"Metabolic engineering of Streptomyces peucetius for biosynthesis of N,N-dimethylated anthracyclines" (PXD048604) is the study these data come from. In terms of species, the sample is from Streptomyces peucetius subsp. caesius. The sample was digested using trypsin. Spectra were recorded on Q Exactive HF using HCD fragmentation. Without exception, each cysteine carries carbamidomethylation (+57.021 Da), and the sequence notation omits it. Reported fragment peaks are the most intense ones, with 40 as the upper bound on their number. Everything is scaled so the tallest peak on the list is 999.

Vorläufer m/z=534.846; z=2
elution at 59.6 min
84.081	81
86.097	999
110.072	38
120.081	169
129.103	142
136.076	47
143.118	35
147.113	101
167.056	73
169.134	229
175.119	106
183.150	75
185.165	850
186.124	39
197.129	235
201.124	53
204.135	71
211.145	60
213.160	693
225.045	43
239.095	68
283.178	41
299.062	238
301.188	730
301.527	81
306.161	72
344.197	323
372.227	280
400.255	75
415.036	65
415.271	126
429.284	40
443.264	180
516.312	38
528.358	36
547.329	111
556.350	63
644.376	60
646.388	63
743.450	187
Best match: LVLPVFVPGK
Confidence in the match: very strong, 99%
PTMs: none | Intensity explained: 82% | Order taken from the database: L1-V2
Annotated peaks:
84.081	81 "Imm-K-NH3"
86.097	999 "Imm-L/I"
110.072	38 "?"
120.081	169 "Imm-F"
129.103	142 "y(1)-H2O"
136.076	47 "?"
143.118	35 "?"
147.113	101 "y(1)"
167.056	73 "?"
169.134	229 "PV-CO internal"
175.119	106 "?"
183.150	75 "LP-CO internal"
185.165	850 "a(2)"
186.124	39 "y(2)-H2O"
197.129	235 "PV internal"
201.124	53 "?"
204.135	71 "y(2)"
211.145	60 "LP internal"
213.160	693 "b(2)"
225.045	43 "?"
239.095	68 "?"
283.178	41 "y(3)-H2O"
299.062	238 "?"
301.188	730 "y(3)"
301.527	81 "?"
306.161	72 "?"
344.197	323 "PVF internal"
372.227	280 "y(7)++"
400.255	75 "y(4)"
415.036	65 "?"
415.271	126 "?"
429.284	40 "?"
443.264	180 "PVFV internal"
516.312	38 "?"
528.358	36 "?"
547.329	111 "y(5)"
556.350	63 "?"
644.376	60 "?"
646.388	63 "y(6)"
743.450	187 "y(7)"